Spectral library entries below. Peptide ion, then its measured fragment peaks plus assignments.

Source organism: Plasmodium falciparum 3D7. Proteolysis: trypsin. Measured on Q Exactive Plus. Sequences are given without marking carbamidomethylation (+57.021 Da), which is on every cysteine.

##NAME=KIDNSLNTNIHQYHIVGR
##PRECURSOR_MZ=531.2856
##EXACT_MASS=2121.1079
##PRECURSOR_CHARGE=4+
MZ;intensity;annotation
110.072;805;Imm-H
120.081;129;
129.103;897;
130.087;130;
136.076;489;Imm-Y
147.113;276;
158.093;91;y1-NH3
166.062;110;
173.129;130;SL-CO internal
175.119;196;y1
183.113;114;SL-H2O internal
185.165;102;
197.165;117;
199.181;1000;
200.140;86;
201.124;229;SL internal
216.099;247;NT internal
223.156;145;IH-CO internal
226.155;125;
227.176;401;
229.118;196;ID internal
230.077;137;DN internal
232.141;241;y2
235.120;309;
244.166;557;
251.150;238;IH internal
256.166;124;
266.126;126;HQ internal
315.203;138;
331.209;512;y3
398.182;85;
430.697;102;
444.294;400;y4
497.285;323;
505.272;664;y8^2+
511.267;88;
522.775;106;
523.256;123;
527.029;136;prec-NH3^4+
527.281;151;prec-NH3^4+ M+1
540.278;167;b5-H2O
541.264;256;b5-NH3
552.303;438;
558.290;369;b5
561.814;165;y9^2+
581.354;265;y5
600.829;365;
610.307;99;
618.835;219;y10^2+
669.359;229;y11^2+
671.374;198;b6
682.358;185;
682.862;190;
717.869;250;y12-NH3^2+
726.379;277;y12^2+
744.418;363;y6
785.417;149;b7
832.442;239;
853.454;244;
860.425;99;
872.479;376;y7
947.472;301;
966.544;153;
1009.535;259;y8
ID confidence: very high, 99%